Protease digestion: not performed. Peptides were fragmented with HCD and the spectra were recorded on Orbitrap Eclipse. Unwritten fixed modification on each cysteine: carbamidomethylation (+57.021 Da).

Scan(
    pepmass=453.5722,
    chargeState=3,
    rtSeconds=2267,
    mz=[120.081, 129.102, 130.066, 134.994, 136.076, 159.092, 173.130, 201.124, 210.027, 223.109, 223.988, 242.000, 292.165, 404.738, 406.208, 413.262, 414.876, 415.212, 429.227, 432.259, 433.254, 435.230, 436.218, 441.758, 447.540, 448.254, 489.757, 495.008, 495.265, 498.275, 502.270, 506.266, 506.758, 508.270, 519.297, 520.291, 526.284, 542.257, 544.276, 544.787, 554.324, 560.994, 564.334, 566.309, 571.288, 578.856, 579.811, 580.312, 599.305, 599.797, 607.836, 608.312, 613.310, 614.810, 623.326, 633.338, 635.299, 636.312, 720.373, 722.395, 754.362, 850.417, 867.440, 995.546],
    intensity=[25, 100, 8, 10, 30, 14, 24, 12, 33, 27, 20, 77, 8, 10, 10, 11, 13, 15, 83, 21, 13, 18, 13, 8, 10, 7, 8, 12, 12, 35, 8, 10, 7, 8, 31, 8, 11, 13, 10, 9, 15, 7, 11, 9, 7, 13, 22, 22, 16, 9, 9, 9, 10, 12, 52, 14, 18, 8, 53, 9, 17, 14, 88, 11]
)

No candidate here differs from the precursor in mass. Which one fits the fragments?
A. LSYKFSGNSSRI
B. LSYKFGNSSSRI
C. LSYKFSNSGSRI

(C)

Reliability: 0.99
Annotation:
y4 432.259
y5 519.297
y6 633.338
y7 720.373
y8 867.440
y9 995.546
y9(2+) 498.275
y10(2+) 579.811
y11(2+) 623.326
b2 201.124
y5-NH3 502.270
y8-NH3 850.417
y9-NH3(2+) 489.757
y10-NH3(2+) 571.288
y11-NH3(2+) 614.810
a2 173.130
imm. F 120.081
imm. Y 136.076
y10(2+) iso1 580.312